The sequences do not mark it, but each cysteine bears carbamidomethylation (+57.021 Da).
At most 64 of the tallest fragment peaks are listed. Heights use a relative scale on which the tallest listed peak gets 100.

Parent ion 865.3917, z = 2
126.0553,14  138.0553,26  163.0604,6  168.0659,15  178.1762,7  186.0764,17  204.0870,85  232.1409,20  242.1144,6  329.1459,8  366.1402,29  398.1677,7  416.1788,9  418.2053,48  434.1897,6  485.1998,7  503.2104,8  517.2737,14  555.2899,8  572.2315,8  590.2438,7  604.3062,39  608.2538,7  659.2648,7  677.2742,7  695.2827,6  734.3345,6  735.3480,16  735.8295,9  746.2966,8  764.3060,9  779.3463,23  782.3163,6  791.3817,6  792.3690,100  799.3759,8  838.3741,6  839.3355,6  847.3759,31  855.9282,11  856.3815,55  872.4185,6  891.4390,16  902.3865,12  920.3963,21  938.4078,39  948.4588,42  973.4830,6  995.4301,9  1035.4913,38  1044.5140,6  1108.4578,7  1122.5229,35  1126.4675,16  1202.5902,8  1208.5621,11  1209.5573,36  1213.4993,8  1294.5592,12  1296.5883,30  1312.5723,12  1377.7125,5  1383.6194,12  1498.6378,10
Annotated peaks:
232.1409: y(2)
418.2053: y(4)
517.2737: y(5)
604.3062: y(6)
735.3480: y(7)
792.3690: y(8)
891.4390: y(9)
948.4588: y(10)
1035.4913: y(11)
1122.5229: y(12)
1209.5573: y(13)
1296.5883: y(14)
1383.6194: y(15)
735.8295: y(16)²⁺
779.3463: y(17)²⁺
434.1897: b(5)
608.2538: b(7)
695.2827: b(8)
782.3163: b(9)
839.3355: b(10)
938.4078: b(11)
995.4301: b(12)
1126.4675: b(13)
1213.4993: b(14)
1312.5723: b(15)
1498.6378: b(17)
242.1144: b(3)-H2O
329.1459: b(4)-H2O
416.1788: b(5)-H2O
503.2104: b(6)-H2O
590.2438: b(7)-H2O
677.2742: b(8)-H2O
764.3060: b(9)-H2O
920.3963: b(11)-H2O
1108.4578: b(13)-H2O
1294.5592: b(15)-H2O
856.3815: parent-H2O²⁺
Top hit: ATSSSSSSSGVGMSVGQ(deam)GR - 98%
Mods: deamidation on Q17 | Formula: C65H112N22O31S | Calculated mass: 1728.7585 Da | Precursor mass error: +6.0 ppm | Explained intensity: 67% | Backbone bonds with an ion: 15 of 18 | Taxon: Mus musculus | Residues the ladder does not order: A1-T2, G16-Q17, G18-R19

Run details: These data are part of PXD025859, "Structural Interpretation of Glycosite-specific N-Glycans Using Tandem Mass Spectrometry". Experimental condition: organism: Mus musculus; material: brain; treatment: sialidase. Proteolytic enzyme: trypsin. Acquired on Orbitrap Fusion Lumos with HCD.